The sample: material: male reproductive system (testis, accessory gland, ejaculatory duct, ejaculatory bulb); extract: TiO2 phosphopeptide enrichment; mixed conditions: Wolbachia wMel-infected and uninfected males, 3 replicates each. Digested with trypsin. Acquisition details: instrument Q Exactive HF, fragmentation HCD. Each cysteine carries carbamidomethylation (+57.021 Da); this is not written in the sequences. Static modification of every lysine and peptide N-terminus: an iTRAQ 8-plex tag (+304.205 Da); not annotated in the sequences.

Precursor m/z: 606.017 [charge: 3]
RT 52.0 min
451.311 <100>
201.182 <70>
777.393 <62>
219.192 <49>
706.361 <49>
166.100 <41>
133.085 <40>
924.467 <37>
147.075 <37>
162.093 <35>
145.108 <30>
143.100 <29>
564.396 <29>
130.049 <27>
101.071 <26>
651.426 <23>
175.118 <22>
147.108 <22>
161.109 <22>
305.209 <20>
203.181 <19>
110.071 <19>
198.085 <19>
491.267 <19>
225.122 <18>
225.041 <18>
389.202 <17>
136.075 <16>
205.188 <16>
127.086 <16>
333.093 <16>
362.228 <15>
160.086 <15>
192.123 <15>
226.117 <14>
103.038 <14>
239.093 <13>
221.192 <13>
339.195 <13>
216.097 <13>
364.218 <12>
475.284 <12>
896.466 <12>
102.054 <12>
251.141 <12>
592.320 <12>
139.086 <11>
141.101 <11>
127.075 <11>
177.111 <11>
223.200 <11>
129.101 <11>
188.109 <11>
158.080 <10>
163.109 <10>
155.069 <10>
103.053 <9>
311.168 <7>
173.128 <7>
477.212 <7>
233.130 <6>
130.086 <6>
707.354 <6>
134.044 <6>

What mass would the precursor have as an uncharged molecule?
Subtract 1.00728 from the m/z and multiply the result by 3: 1815.029 Da.

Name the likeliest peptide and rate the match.
GETNAFIQSIK (confidence 0.99)

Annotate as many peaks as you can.
451.311 y1 | 564.396 y2 | 651.426 y3 | 362.228 b1 | 491.267 b2 | 592.320 b3 | 706.361 b4 | 777.393 b5 | 924.467 b6 | 896.466 a6 | 101.071 Imm-Q | 102.054 Imm-E | 305.209 intact tag

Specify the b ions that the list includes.
b1, b2, b3, b4, b5 and b6.

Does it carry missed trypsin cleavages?
No site was missed.

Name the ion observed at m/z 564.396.
The peak at m/z 564.396 is y2: the last 2 residues (IK), charge 1+.

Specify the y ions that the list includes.
y1, y2 and y3.